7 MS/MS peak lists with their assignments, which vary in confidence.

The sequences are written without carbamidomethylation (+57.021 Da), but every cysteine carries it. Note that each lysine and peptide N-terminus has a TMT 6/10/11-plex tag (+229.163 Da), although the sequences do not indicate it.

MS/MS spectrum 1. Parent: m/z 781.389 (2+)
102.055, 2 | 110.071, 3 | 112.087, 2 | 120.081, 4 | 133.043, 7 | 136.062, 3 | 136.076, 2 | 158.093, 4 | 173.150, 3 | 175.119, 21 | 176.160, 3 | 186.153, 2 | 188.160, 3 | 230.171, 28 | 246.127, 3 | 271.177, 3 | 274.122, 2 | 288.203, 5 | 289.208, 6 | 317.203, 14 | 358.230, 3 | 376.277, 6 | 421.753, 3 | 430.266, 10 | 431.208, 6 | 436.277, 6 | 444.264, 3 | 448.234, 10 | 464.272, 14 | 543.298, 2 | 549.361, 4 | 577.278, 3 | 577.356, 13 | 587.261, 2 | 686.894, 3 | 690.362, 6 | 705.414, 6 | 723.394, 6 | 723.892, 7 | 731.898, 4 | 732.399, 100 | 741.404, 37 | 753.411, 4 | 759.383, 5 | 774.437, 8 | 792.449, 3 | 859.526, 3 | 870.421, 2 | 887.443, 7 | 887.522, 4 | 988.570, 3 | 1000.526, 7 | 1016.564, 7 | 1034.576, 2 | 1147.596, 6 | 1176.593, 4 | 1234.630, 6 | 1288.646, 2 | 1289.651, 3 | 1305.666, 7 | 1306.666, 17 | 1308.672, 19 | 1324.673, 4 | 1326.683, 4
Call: SFLQS(ph)LECLR
Assignment confidence: secure
Also possible: none
Fragment ions:
* 102.055 = imm(E)
* 112.087 = imm(R-17)
* 120.081 = imm(F)
* 133.043 = imm(C(cam))
* 158.093 = y1-17
* 175.119 = y1
* 230.171 = intact tag
* 246.127 = internal-CL-28
* 271.177 = y2-17
* 274.122 = internal-CL
* 288.203 = y2
* 289.208 = a1
* 317.203 = b1
* 431.208 = y3-17
* 436.277 = a2
* 448.234 = y3
* 464.272 = b2
* 549.361 = a3
* 577.278 = y4
* 577.356 = b3
* 690.362 = y5
* 705.414 = b4
* 732.399 = prec-98^2
* 759.383 = y6-98
* 774.437 = b5-98
* 887.443 = y7-98
* 887.522 = b6-98
* 1000.526 = y8-98
* 1016.564 = b7-98
* 1147.596 = y9-98
* 1176.593 = b8-98

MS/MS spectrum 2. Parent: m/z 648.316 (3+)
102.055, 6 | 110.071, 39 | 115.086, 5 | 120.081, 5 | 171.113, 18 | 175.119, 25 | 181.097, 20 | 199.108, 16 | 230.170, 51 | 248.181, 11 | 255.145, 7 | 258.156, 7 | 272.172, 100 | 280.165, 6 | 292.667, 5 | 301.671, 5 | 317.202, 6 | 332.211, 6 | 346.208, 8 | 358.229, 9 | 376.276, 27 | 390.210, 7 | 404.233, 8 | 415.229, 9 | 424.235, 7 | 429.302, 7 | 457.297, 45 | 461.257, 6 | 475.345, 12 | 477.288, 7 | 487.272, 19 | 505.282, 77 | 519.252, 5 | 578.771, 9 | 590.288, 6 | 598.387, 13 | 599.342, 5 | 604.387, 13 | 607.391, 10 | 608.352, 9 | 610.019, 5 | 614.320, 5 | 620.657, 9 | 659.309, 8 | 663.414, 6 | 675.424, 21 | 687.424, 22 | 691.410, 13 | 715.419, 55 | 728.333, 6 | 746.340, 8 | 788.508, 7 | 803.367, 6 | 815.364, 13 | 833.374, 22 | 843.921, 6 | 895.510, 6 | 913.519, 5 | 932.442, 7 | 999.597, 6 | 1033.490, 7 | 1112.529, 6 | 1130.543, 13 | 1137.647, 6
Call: SSTPLPTVSSS(ph)AENTR
Assignment confidence: favoured
Also possible: SSTPLPTVSS(ph)SAENTR (outside chance); SSTPLPTVS(ph)SSAENTR (outside chance)
Localization is not certain.
Fragment ions for the first candidate:
* 102.055 = imm(E)
* 175.119 = y1
* 230.170 = intact tag
* 258.156 = y2-18
* 317.202 = b1
* 390.210 = y3
* 404.233 = b2
* 477.288 = a3
* 487.272 = b3-18
* 505.282 = b3
* 519.252 = y4
* 590.288 = y5
* 659.309 = y6-98
* 687.424 = a5
* 715.419 = b5
* 746.340 = y7-98
* 833.374 = y8-98
* 895.510 = b7-18
* 913.519 = b7
* 932.442 = y9-98
* 1033.490 = y10-98
* 1130.543 = y11-98

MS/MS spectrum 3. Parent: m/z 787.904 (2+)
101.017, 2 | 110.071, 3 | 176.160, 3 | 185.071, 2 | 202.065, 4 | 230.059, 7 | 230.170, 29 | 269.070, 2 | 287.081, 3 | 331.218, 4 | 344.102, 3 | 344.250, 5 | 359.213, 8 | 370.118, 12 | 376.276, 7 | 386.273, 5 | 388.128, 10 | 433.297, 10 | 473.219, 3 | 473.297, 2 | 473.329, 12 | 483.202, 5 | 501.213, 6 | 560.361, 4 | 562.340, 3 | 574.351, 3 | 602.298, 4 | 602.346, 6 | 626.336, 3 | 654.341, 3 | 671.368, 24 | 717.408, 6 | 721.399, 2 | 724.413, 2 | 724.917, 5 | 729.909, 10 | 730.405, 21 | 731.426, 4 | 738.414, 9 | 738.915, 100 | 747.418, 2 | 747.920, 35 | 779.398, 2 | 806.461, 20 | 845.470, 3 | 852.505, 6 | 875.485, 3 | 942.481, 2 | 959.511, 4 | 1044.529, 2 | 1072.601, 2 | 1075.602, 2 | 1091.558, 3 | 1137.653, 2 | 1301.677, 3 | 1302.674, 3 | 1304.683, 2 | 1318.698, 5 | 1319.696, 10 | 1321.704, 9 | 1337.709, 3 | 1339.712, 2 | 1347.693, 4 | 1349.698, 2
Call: RSES(ph)PFEGK
Assignment confidence: secure
Also possible: none
Fragment ions:
* 230.170 = intact tag
* 376.276 = y1
* 386.273 = b1
* 433.297 = y2
* 562.340 = y3
* 574.351 = a3
* 602.346 = b3
* 671.368 = b4-98
* 738.915 = prec-98^2
* 806.461 = y5
* 875.485 = y6-98
* 1044.529 = b7-98
* 1091.558 = y8-98

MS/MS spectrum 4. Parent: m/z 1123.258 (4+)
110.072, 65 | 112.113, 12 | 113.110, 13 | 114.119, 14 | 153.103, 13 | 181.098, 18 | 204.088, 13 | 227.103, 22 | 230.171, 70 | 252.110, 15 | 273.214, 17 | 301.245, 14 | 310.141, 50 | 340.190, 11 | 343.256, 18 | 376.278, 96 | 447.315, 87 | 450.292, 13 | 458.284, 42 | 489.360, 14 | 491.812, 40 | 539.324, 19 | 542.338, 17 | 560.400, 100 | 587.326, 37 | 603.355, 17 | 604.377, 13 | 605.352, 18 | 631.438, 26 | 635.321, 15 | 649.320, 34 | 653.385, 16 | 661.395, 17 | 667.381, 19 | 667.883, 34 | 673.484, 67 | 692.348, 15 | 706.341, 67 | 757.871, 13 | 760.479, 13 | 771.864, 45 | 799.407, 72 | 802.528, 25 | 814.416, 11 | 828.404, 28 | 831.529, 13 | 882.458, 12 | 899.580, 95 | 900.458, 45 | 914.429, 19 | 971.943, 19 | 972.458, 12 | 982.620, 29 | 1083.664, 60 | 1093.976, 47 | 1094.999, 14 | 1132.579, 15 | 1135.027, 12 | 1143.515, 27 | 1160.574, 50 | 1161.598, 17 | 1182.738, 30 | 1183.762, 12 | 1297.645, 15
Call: IDEPDTPYHNMIGDDEDVCSDSEGNEVM(ox)T(ph)PEILAK
Assignment confidence: favoured
Also possible: none
Fragment ions:
* 110.072 = imm(H)
* 227.103 = internal-EP
* 230.171 = intact tag
* 252.110 = internal-HN
* 340.190 = internal-PEI
* 343.256 = b1
* 376.278 = y1
* 447.315 = y2
* 450.292 = y6^2
* 458.284 = b2
* 491.812 = y7-98^2
* 560.400 = y3
* 587.326 = b3
* 649.320 = b9^2
* 673.484 = y4
* 706.341 = b10^2
* 771.864 = b11^2
* 799.407 = b5
* 802.528 = y5
* 828.404 = b12^2
* 899.580 = y6
* 900.458 = b6
* 914.429 = b14^2
* 971.943 = b15^2
* 982.620 = y7-98
* 1093.976 = b17^2
* 1132.579 = a8
* 1143.515 = b18^2
* 1160.574 = b8

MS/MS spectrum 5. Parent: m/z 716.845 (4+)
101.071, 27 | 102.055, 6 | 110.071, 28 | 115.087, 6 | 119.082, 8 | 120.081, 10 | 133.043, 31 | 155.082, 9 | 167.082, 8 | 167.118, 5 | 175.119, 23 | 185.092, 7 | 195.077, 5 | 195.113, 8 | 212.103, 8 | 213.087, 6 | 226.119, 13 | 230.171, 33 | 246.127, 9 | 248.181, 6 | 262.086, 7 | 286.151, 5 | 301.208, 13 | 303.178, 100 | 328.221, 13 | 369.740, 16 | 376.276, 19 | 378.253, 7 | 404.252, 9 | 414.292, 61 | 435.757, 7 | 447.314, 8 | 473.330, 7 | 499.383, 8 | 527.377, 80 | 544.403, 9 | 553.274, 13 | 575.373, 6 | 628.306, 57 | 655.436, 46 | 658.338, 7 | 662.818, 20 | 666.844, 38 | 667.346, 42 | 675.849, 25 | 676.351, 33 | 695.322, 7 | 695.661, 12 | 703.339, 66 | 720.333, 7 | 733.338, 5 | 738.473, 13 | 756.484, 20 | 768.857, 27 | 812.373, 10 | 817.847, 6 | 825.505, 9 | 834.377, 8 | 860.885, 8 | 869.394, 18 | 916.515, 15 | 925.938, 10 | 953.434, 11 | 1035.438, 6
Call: ALIQTCLNSPDS(ph)PPRSDPSTDQR
Assignment confidence: secure
Also possible: none
Fragment ions:
* 101.071 = imm(Q)
* 133.043 = imm(C(cam))
* 167.082 = internal-SP-18
* 167.118 = internal-PP-28
* 175.119 = y1
* 185.092 = internal-SP
* 195.113 = internal-PP
* 213.087 = internal-PD
* 230.171 = intact tag
* 262.086 = internal-TC
* 286.151 = y2-17
* 301.208 = b1
* 303.178 = y2
* 414.292 = b2
* 499.383 = a3
* 527.377 = b3
* 553.274 = internal-PPRSD
* 628.306 = y11^2
* 655.436 = b4
* 662.818 = y12-98^2
* 703.339 = y6
* 720.333 = y13-98^2
* 738.473 = b5-18
* 756.484 = b5
* 768.857 = y14-98^2
* 812.373 = y15-98^2
* 817.847 = y14^2
* 869.394 = y16-98^2
* 916.515 = b6
* 925.938 = y17-98^2

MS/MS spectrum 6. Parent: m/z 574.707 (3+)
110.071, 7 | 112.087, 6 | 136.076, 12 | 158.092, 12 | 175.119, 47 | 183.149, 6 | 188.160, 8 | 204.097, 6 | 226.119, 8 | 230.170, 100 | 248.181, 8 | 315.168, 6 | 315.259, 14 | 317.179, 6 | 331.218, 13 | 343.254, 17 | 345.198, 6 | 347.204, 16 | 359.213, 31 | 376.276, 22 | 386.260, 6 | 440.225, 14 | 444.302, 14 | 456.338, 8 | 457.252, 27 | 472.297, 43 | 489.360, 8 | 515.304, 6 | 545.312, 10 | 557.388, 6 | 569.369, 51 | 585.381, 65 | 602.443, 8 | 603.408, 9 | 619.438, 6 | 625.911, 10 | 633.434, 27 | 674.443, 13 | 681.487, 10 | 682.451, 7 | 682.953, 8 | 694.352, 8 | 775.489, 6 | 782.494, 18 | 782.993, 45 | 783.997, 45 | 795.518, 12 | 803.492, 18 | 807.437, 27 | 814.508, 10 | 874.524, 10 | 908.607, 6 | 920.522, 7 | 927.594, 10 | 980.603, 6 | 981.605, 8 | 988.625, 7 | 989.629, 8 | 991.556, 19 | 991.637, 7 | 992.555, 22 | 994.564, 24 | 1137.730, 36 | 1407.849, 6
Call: ELLPIIKPQGR
Assignment confidence: secure
Also possible: none
Fragment ions:
* 112.087 = imm(R-17)
* 158.092 = y1-17
* 175.119 = y1
* 226.119 = internal-PQ
* 230.170 = intact tag
* 331.218 = a1
* 359.213 = b1
* 440.225 = y4-17
* 444.302 = a2
* 457.252 = y4
* 472.297 = b2
* 557.388 = a3
* 569.369 = y8^2
* 585.381 = b3
* 625.911 = y9^2
* 633.434 = b7^2
* 681.487 = internal-PIIK
* 682.451 = y10^2
* 682.953 = y10^2 iso1
* 795.518 = b5
* 814.508 = y5
* 908.607 = b6
* 927.594 = y6
* 1137.730 = y8

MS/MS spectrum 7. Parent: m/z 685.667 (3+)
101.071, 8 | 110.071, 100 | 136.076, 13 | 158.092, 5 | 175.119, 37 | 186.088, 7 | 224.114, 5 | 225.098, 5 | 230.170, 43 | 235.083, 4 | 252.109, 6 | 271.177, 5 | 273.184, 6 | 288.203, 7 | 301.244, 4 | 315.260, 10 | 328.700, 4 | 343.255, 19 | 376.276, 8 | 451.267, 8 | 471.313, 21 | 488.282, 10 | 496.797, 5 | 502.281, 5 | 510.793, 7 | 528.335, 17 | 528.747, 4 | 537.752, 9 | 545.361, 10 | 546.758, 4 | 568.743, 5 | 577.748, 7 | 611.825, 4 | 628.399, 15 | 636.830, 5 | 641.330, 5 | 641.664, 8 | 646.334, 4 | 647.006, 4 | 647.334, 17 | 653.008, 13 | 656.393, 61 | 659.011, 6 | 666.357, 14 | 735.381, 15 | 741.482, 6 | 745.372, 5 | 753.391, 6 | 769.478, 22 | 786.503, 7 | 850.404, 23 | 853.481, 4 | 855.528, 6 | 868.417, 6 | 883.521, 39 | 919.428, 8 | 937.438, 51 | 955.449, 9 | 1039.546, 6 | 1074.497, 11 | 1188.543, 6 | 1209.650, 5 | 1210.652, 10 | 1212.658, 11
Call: IQGQLNHSDS(ph)SQYIR
Assignment confidence: probable
Also possible: IQGQLNHS(ph)DSSQYIR (outside chance)
Localization is not certain.
Fragment ions for the first candidate:
* 101.071 = imm(Q)
* 110.071 = imm(H)
* 136.076 = imm(Y)
* 158.092 = y1-17
* 175.119 = y1
* 186.088 = internal-QG
* 224.114 = internal-NH-28
* 225.098 = internal-HS
* 230.170 = intact tag
* 252.109 = internal-NH
* 271.177 = y2-17
* 288.203 = y2
* 315.260 = a1
* 343.255 = b1
* 451.267 = y3
* 471.313 = b2
* 502.281 = b7-17^2
* 510.793 = b7^2
* 528.335 = b3
* 537.752 = y9-98^2
* 611.825 = b9^2
* 628.399 = a4
* 646.334 = b10-98^2
* 653.008 = prec-98^3
* 656.393 = b4
* 666.357 = y5
* 735.381 = y6-98
* 741.482 = a5
* 769.478 = b5
* 850.404 = y7-98
* 855.528 = a6
* 883.521 = b6
* 937.438 = y8-98
* 1074.497 = y9-98
* 1188.543 = y10-98

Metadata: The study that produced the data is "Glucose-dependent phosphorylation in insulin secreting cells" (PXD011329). Material from Rattus norvegicus was analysed. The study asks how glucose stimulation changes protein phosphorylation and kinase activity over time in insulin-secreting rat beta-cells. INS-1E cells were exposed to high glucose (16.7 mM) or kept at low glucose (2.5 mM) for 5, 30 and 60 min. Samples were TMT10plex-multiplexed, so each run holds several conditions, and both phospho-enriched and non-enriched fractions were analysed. Proteolysis: trypsin. Mass spectrometer used: LTQ Orbitrap Elite.